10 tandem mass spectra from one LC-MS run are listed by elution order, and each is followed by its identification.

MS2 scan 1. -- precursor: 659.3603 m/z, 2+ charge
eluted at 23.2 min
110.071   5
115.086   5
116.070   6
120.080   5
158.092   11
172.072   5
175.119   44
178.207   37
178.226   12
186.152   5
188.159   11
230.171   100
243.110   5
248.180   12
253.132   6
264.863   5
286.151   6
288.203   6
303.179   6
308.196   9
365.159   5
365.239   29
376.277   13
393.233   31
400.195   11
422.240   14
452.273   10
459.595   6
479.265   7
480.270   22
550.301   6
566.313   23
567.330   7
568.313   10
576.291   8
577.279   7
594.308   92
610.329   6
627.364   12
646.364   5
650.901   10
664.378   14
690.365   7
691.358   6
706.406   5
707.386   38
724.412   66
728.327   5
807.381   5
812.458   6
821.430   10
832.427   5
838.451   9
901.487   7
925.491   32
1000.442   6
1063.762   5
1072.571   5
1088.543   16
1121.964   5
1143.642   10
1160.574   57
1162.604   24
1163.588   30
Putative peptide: (tmt)-YSNPPLNGAR, 99%
Calculated mass: 1316.7040 Da | Protein's organism: Mus musculus | Order taken from the database: P5-L6
Fragment ions:
- y_1, 175.119
- y_3, 303.179
- y_6, 627.364
- y_7, 724.412
- y_8, 838.451
- y_9, 925.491
- b_1, 393.233
- b_2, 480.270
- b_3, 594.308
- b_4, 691.358
- b_6, 901.487
- b_8, 1072.571
- y_1-NH3, 158.092
- y_3-NH3, 286.151
- y_4-NH3, 400.195
- y_6-NH3, 610.329
- y_7-NH3, 707.386
- y_8-NH3, 821.430
- b_3-H2O, 576.291
- b_3-NH3, 577.279
- a_1, 365.239
- a_2, 452.273
- a_3, 566.313
- int. NG, 172.072
- int. NGA, 243.110
- int. PPL, 308.196
- int. NPPL, 422.240
- int. PPLNG, 479.265
- int. PPLNGA, 550.301
- whole tag, 230.171

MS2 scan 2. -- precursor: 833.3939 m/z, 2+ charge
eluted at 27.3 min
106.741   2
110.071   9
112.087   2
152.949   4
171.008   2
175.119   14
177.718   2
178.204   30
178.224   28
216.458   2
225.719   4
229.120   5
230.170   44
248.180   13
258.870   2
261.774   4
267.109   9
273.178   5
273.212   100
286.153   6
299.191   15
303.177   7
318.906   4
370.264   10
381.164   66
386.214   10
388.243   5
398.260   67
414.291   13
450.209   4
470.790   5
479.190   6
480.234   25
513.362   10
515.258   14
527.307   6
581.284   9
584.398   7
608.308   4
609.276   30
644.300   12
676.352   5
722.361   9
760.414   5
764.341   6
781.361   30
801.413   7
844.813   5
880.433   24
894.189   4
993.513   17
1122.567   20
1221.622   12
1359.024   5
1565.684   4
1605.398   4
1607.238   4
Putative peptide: (tmt)-C(triox)VELVHEEM(ox)QR, 90%
Calculated mass: 1664.7701 Da | Protein's organism: Mus musculus | Order taken from the database: V5-E8
Fragment ions:
- y_1, 175.119
- y_2, 303.177
- y_3, 450.209
- b_1, 381.164
- b_2, 480.234
- b_3, 609.276
- b_4, 722.361
- y_2-NH3, 286.153
- y_3-CH4SO, 386.214
- y_4-CH4SO, 515.258
- y_5-CH4SO, 644.300
- y_6-CH4SO, 781.361
- y_7-CH4SO, 880.433
- y_8-CH4SO, 993.513
- y_10-CH4SO, 1221.622
- a_3, 581.284
- immonium H, 110.071
- immonium R-NH3, 112.087
- whole tag, 230.170

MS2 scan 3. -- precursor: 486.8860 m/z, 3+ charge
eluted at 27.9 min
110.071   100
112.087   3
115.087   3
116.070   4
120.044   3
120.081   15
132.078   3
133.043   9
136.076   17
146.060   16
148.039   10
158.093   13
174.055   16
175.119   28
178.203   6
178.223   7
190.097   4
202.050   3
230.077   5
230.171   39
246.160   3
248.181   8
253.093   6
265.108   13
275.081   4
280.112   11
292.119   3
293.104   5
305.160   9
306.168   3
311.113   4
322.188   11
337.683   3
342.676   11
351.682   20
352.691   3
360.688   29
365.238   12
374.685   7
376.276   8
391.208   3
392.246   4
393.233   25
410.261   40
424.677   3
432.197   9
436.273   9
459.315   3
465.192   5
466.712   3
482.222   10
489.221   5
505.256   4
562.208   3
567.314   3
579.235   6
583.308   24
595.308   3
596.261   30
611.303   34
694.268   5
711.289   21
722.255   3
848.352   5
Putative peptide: (tmt)-YW(diox)HDNC(cam)FR, 90%
Calculated mass: 1457.6349 Da | Protein's organism: Mus musculus | Order taken from the database: none
Fragment ions:
- y_1, 175.119
- y_2, 322.188
- y_3, 482.222
- y_4, 596.261
- y_5, 711.289
- y_6, 848.352
- y_6^2, 424.677
- b_1, 393.233
- b_2, 611.303
- b_3^2, 374.685
- b_4^2, 432.197
- b_5^2, 489.221
- y_1-NH3, 158.093
- y_2-NH3, 305.160
- y_3-NH3, 465.192
- y_4-NH3, 579.235
- y_5-NH3, 694.268
- a_1, 365.238
- a_2, 583.308
- int. DN, 230.077
- int. HD, 253.093
- int. NC(cam), 275.081
- immonium H, 110.071
- immonium R-NH3, 112.087
- immonium F, 120.081
- immonium C(cam), 133.043
- immonium Y, 136.076
- whole tag, 230.171

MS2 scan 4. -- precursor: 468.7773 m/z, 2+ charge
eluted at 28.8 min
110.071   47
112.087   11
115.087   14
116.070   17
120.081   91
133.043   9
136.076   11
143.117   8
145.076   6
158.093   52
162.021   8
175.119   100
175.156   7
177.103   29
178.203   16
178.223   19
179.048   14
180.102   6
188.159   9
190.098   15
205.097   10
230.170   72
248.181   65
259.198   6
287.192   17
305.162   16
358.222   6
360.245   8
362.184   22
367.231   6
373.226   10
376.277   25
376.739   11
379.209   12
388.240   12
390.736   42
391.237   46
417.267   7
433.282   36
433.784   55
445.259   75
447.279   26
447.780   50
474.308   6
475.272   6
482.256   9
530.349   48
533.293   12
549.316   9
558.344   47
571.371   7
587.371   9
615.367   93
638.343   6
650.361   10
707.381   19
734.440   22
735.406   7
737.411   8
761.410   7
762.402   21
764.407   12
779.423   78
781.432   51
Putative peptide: (tmt)-GTGLGFR, 98%
Calculated mass: 935.5392 Da | Protein's organism: Mus musculus | Order taken from the database: none
Fragment ions:
- y_1, 175.119
- y_3, 379.209
- y_5, 549.316
- y_6, 650.361
- b_1, 287.192
- b_2, 388.240
- b_3, 445.259
- b_4, 558.344
- b_5, 615.367
- y_1-NH3, 158.093
- y_2-NH3, 305.162
- y_3-NH3, 362.184
- y_4-NH3, 475.272
- a_1, 259.198
- a_2, 360.245
- a_3, 417.267
- a_4, 530.349
- a_5, 587.371
- immonium R-NH3, 112.087
- immonium F, 120.081
- whole tag, 230.170

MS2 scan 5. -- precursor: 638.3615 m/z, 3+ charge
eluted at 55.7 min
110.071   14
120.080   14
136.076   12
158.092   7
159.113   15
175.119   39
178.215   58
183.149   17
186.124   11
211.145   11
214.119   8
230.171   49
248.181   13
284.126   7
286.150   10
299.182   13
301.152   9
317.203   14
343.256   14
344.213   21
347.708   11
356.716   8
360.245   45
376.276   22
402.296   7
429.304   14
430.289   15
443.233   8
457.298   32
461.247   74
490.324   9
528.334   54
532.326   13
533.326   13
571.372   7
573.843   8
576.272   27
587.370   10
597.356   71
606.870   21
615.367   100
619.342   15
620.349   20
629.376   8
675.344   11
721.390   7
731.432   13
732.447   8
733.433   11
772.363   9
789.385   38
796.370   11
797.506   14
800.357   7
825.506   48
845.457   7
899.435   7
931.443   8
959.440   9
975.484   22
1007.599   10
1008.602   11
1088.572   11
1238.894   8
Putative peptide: (tmt)-NLASPLLSVNVDGTQR, 99%
Calculated mass: 1912.0581 Da | Protein's organism: Mus musculus | Order taken from the database: P5-L6, S8-V9, G13-Q15
Fragment ions:
- y_1, 175.119
- y_4, 461.247
- y_5, 576.272
- y_6, 675.344
- y_7, 789.385
- y_9, 975.484
- y_10, 1088.572
- b_1, 344.213
- b_2, 457.298
- b_3, 528.334
- b_4, 615.367
- b_6, 825.506
- y_1-NH3, 158.092
- y_2-NH3, 286.150
- y_4-H2O, 443.233
- y_7-NH3, 772.363
- b_4-H2O, 597.356
- b_8-NH3, 1008.602
- a_2, 429.304
- a_4, 587.370
- a_6, 797.506
- int. PL-CO, 183.149
- int. VN-CO, 186.124
- int. PL, 211.145
- int. VN, 214.119
- int. SVN, 301.152
- whole tag, 230.171

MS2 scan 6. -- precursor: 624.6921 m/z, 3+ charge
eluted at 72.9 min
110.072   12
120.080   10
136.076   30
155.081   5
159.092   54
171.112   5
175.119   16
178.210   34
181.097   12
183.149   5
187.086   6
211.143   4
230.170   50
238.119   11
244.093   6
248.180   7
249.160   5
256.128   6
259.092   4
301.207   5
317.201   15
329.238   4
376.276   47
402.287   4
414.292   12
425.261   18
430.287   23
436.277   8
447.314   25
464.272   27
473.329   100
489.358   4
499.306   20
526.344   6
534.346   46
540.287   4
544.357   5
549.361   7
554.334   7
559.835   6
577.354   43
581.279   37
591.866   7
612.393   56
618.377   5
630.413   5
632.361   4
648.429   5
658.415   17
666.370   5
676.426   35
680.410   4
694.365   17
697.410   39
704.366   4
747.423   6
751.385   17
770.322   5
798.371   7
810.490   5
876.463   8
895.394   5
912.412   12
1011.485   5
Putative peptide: (tmt)-SLC(triox)LGPTLIYSAK(tmt), 90%
Calculated mass: 1871.0480 Da | Protein's organism: Mus musculus | Order taken from the database: P6-L8
Fragment ions:
- y_1, 376.276
- y_2, 447.314
- y_3, 534.346
- y_4, 697.410
- y_5, 810.490
- b_1, 317.201
- b_2, 430.287
- b_3, 581.279
- b_4, 694.365
- b_5, 751.385
- a_2, 402.287
- a_4, 666.370
- int. GPT-H2O, 238.119
- int. GPT, 256.128
- immonium Y, 136.076
- whole tag, 230.170

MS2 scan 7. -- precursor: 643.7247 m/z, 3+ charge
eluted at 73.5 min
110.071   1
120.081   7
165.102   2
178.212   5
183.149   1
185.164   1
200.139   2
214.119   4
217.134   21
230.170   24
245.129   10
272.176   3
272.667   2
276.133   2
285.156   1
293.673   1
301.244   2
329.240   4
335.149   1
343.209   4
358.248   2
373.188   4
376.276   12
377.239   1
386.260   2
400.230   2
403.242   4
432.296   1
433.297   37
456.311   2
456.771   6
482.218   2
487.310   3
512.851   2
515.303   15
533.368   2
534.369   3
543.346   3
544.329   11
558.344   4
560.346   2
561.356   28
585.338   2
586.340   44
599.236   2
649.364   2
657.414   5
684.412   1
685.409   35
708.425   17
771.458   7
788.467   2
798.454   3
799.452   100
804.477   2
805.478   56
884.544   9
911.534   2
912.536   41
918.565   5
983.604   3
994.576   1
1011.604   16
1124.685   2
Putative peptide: (tmt)-VGEAVNLVIPFQGK(tmt), 99%
Calculated mass: 1928.1501 Da | Protein's organism: Mus musculus | Order taken from the database: none
Fragment ions:
- y_1, 376.276
- y_2, 433.297
- y_3, 561.356
- y_4, 708.425
- y_5, 805.478
- y_5^2, 403.242
- y_6, 918.565
- b_1, 329.240
- b_2, 386.260
- b_3, 515.303
- b_4, 586.340
- b_5, 685.409
- b_6, 799.452
- b_7, 912.536
- b_8, 1011.604
- b_9, 1124.685
- y_3-H2O, 543.346
- y_3-NH3, 544.329
- y_3-NH3^2, 272.667
- b_8-NH3, 994.576
- a_1, 301.244
- a_3, 487.310
- a_4, 558.344
- a_5, 657.414
- a_6, 771.458
- a_7, 884.544
- a_8, 983.604
- int. VN, 214.119
- int. PF-CO, 217.134
- int. PF, 245.129
- int. FQ, 276.133
- int. AVN, 285.156
- int. PFQ, 373.188
- immonium F, 120.081
- whole tag, 230.170

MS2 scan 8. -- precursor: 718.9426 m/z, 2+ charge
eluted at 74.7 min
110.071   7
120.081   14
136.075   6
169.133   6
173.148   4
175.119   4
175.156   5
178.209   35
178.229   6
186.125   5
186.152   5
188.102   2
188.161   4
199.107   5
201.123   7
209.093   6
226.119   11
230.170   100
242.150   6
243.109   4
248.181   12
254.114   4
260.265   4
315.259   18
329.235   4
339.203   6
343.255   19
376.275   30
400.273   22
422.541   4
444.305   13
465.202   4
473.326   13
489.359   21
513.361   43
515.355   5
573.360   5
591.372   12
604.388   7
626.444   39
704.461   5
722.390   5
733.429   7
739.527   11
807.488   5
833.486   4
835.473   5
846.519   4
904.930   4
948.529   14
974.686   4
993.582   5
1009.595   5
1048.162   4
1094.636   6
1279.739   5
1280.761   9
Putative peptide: (tmt)-ITFLEDLK(tmt), 99%
Calculated mass: 1435.8692 Da | Protein's organism: Mus musculus | Order taken from the database: none
Fragment ions:
- y_1, 376.275
- y_2, 489.359
- y_3, 604.388
- y_4, 733.429
- y_5, 846.519
- y_6, 993.582
- y_7, 1094.636
- b_1, 343.255
- b_2, 444.305
- b_3, 591.372
- b_4, 704.461
- b_5, 833.486
- b_6, 948.529
- b_3-H2O, 573.360
- a_1, 315.259
- immonium F, 120.081
- whole tag, 230.170

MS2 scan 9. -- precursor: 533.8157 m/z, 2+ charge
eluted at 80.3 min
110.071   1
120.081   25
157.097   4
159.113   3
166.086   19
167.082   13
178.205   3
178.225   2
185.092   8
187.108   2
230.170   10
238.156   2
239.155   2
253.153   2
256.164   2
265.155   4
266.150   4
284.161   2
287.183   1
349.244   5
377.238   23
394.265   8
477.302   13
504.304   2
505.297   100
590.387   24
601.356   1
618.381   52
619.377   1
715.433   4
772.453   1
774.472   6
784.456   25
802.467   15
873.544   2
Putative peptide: (tmt)-FQIPSVF, 90%
Calculated mass: 1065.6062 Da | Protein's organism: Mus musculus | Order taken from the database: none
Fragment ions:
- y_1, 166.086
- y_2, 265.155
- b_1, 377.238
- b_2, 505.297
- b_3, 618.381
- b_4, 715.433
- b_5, 802.467
- b_3-NH3, 601.356
- b_5-H2O, 784.456
- a_1, 349.244
- a_2, 477.302
- a_3, 590.387
- a_5, 774.472
- int. PS-CO, 157.097
- int. SV-CO, 159.113
- int. PS-H2O, 167.082
- int. PS, 185.092
- int. SV, 187.108
- int. PSV-H2O, 266.150
- int. PSV, 284.161
- immonium F, 120.081
- whole tag, 230.170

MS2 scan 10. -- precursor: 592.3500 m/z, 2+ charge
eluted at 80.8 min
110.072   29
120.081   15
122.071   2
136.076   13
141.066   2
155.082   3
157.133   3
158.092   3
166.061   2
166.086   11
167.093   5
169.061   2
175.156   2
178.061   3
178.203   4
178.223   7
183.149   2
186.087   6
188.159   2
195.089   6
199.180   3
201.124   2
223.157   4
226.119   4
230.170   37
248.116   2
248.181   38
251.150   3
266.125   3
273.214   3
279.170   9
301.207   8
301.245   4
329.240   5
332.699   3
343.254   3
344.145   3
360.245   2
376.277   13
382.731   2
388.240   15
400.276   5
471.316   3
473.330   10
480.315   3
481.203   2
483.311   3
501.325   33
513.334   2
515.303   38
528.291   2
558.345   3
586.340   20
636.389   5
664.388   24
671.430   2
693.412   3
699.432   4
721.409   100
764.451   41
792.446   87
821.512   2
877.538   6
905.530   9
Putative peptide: (tmt)-ASLYGAILF, 99%
Calculated mass: 1182.6852 Da | Protein's organism: Mus musculus | Order taken from the database: none
Fragment ions:
- y_1, 166.086
- y_2, 279.170
- b_1, 301.207
- b_2, 388.240
- b_3, 501.325
- b_4, 664.388
- b_5, 721.409
- b_6, 792.446
- b_7, 905.530
- b_3-H2O, 483.311
- a_1, 273.214
- a_2, 360.245
- a_3, 473.330
- a_4, 636.389
- a_5, 693.412
- a_6, 764.451
- a_7, 877.538
- int. SL, 201.124
- immonium F, 120.081
- immonium Y, 136.076
- whole tag, 230.170

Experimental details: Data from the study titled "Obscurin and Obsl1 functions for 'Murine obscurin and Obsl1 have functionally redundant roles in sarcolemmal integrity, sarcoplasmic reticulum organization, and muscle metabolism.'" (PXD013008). Sample origin: Mus musculus. Experimental condition: run type: fraction series; material: soleus muscle. Peptides were produced with trypsin as the protease. MS/MS on LTQ Orbitrap Elite, fragmentation by HCD.